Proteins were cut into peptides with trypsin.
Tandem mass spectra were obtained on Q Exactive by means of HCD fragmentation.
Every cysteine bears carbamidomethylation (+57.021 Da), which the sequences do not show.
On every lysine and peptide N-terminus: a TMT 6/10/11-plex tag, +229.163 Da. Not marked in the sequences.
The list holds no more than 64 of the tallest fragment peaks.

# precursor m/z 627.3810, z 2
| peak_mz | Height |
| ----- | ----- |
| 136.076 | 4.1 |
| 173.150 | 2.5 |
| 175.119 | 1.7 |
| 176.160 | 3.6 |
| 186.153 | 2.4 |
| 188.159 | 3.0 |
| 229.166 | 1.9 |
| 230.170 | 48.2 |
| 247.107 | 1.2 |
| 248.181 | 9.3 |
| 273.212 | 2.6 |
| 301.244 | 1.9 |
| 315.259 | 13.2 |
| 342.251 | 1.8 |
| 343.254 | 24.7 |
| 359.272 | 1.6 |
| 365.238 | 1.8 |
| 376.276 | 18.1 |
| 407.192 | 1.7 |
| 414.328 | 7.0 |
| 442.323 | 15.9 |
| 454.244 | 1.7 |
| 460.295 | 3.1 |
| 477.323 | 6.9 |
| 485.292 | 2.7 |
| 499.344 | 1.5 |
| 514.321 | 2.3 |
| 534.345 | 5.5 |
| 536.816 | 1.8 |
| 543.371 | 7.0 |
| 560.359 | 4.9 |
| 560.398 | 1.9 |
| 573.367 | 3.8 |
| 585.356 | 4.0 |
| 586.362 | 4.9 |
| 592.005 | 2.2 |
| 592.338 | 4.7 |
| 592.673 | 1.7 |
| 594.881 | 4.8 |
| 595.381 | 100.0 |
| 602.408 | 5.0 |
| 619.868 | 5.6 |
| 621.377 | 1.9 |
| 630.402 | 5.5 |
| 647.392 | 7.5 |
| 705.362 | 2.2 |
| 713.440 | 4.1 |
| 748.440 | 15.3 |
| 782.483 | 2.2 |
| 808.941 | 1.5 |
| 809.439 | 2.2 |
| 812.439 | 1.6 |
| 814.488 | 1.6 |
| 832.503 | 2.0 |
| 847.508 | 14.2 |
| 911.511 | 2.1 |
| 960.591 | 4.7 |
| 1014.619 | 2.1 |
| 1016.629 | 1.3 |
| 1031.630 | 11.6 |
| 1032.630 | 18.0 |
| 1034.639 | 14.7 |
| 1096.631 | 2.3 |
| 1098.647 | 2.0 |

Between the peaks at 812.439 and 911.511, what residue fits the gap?
The separation is 99.072, consistent with valine (V) at residue mass 99.068.

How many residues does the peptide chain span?
Peptide length = 7 residues.

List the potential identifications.
  LVTSM[+15.9949]TK (99%)

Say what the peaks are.
230.17	cleaved tag
315.26	a1
343.25	b1
376.28	y1
414.33	a2
442.32	b2
460.30	y2-NH3
477.32	y2
543.37	b3
560.36	y3-CH4SO
595.38	precursor-CH4SO++
602.41	a4
630.40	b4
647.39	y4-CH4SO
713.44	b5-CH4SO
748.44	y5-CH4SO
812.44	y5
814.49	b6-CH4SO
847.51	y6-CH4SO
911.51	y6